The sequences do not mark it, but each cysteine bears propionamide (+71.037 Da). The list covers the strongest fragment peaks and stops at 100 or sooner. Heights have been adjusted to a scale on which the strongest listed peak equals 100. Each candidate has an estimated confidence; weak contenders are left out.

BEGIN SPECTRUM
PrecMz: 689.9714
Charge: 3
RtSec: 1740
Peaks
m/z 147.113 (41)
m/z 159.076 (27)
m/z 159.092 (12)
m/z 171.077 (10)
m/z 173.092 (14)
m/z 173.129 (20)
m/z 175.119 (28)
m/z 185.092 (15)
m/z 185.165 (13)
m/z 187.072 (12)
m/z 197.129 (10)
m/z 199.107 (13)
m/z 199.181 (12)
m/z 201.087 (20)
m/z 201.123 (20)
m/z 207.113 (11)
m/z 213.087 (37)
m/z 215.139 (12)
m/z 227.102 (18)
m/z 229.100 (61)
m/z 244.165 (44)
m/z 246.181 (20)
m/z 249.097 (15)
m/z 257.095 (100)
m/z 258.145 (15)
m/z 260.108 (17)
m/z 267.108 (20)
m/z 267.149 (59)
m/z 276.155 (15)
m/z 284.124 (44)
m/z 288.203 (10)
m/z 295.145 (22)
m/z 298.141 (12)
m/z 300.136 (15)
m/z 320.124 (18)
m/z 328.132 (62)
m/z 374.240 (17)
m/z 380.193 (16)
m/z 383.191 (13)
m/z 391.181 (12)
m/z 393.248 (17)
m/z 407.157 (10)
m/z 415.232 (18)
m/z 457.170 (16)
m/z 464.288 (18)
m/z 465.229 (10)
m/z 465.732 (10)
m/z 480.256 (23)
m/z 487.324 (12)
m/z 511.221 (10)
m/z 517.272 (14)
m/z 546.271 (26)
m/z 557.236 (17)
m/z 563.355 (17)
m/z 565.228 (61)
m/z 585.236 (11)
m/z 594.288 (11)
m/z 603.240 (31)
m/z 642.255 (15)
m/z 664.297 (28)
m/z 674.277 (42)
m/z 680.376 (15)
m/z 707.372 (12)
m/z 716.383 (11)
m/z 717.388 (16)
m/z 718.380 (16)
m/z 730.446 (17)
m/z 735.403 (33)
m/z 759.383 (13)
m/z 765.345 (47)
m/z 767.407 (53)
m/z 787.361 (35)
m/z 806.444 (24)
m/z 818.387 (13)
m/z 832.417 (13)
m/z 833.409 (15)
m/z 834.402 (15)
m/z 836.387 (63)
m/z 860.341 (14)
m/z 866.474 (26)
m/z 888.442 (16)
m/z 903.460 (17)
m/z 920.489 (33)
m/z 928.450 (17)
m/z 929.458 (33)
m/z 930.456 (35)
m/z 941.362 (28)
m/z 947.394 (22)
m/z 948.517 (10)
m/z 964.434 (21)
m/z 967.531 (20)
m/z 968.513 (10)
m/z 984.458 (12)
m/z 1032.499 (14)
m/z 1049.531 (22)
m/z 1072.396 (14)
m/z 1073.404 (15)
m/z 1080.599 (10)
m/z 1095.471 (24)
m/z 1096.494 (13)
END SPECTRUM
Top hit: DAPEGGFDAIMQATVCDEK
Estimated confidence: 99%
PTMs: only the fixed ones; Molecular formula: C86H134N22O33S2; Monoisotopic mass: 2066.8925 Da; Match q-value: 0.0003; Protein: Integrin beta-3 (ITGB3, P05106); Protein positions: 243-261; Precursor neutral mass: 2066.892 Da; Residues the ladder does not order: D1-A2, E4-F7, D8-A9
Labelled peaks: 836.387 y7, 565.228 y4, 765.345 y6, 284.124 b3, 674.277 b7, 147.113 y1, 603.240 int PEGGFD, 664.297 y5, 159.076 a2, 1095.471 y9, 964.434 y8, 320.124 int GFD, 258.145 y2-H2O, 276.155 y2, 860.341 b9, 187.072 b2, 298.141 int APE, 391.181 y3

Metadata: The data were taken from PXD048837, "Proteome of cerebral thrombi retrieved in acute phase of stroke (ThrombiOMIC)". Species: Homo sapiens. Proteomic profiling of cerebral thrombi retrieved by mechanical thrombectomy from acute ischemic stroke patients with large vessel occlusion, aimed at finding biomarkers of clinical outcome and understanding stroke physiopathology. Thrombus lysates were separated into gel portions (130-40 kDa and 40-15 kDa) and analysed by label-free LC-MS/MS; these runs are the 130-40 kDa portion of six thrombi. Sample details: material: cerebral thrombus; clinical group: acute ischemic stroke with large vessel occlusion; treatment: mechanical thrombectomy; extract: gel portion 130-40 kDa, in-gel tryptic digest. The sample was digested using trypsin. Run on Q Exactive, fragmented with HCD.